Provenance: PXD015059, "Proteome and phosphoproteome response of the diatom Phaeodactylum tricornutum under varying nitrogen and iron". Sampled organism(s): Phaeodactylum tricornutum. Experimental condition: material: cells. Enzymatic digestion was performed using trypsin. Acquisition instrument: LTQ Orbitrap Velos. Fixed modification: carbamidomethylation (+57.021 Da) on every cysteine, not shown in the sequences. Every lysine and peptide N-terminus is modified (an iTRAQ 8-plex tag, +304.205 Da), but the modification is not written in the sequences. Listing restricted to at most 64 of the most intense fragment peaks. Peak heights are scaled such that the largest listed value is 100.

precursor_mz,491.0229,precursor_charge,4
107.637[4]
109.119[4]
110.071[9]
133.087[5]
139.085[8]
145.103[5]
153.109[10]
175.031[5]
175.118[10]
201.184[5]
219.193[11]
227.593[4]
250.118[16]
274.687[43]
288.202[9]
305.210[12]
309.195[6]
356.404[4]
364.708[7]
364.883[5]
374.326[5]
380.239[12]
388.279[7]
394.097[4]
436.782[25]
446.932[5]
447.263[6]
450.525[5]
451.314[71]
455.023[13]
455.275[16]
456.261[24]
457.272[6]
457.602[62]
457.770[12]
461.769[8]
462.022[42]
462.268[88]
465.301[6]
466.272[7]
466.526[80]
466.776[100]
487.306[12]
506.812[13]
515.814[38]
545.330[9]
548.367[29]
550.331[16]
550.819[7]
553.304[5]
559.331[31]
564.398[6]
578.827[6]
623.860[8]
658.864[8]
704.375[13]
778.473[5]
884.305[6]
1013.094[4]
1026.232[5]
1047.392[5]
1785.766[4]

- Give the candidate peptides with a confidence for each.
  RANILTGSES[Phospho]PK
Assignment confidence: 98%

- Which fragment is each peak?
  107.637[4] unknown
109.119[4] unknown
110.071[9] unknown
133.087[5] unknown
139.085[8] unknown
145.103[5] unknown
153.109[10] unknown
175.031[5] unknown
175.118[10] unknown
201.184[5] unknown
219.193[11] unknown
227.593[4] unknown
250.118[16] unknown
274.687[43] y2^2+
288.202[9] unknown
305.210[12] tag ion
309.195[6] y3-H3PO4^2+
356.404[4] unknown
364.708[7] unknown
364.883[5] unknown
374.326[5] unknown
380.239[12] b4^2+
388.279[7] unknown
394.097[4] int. ES[Phospho]P
436.782[25] b5^2+
446.932[5] unknown
447.263[6] unknown
450.525[5] unknown
451.314[71] y1
455.023[13] unknown
455.275[16] unknown
456.261[24] unknown
457.272[6] unknown
457.602[62] unknown
457.770[12] unknown
461.769[8] unknown
462.022[42] unknown
462.268[88] unknown
465.301[6] unknown
466.272[7] unknown
466.526[80] parent-H3PO4^4+
466.776[100] parent-H3PO4^4+ M+1
487.306[12] b6^2+
506.812[13] b7-H2O^2+
515.814[38] b7^2+
545.330[9] unknown
548.367[29] y2
550.331[16] b8-H2O^2+
550.819[7] b8-NH3^2+
553.304[5] unknown
559.331[31] b8^2+
564.398[6] unknown
578.827[6] unknown
623.860[8] unknown
658.864[8] unknown
704.375[13] unknown
778.473[5] unknown
884.305[6] unknown
1013.094[4] unknown
1026.232[5] unknown
1047.392[5] unknown
1785.766[4] unknown

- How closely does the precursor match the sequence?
  Calculation gives m/z 491.0224, hence an error of +1.1 ppm.

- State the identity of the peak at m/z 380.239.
  m/z 380.239, ion b4^2+, the first 4 residues (RANI), charge 2+.

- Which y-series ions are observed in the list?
  y1 and y2.

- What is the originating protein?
  Myosin D (C6JVY6), residues 1085 to 1096.